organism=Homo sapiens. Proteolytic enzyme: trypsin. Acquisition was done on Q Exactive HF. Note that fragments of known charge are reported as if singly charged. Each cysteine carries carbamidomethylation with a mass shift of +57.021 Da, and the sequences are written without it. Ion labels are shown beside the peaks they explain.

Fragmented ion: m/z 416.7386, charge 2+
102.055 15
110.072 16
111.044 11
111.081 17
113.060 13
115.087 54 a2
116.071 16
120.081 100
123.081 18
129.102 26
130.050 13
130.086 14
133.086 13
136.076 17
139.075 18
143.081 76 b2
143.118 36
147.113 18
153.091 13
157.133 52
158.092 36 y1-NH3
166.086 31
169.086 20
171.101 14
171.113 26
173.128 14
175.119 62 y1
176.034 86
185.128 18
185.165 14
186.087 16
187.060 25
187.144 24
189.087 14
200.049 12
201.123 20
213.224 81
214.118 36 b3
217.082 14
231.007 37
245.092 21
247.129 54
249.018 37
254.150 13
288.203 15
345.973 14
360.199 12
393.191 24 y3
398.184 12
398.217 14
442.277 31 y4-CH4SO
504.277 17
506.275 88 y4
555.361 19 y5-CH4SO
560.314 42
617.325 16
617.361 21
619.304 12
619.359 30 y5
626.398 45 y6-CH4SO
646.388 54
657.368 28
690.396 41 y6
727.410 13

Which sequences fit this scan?
AAAILM[Oxidation]AR, good; AAALACKK, speculative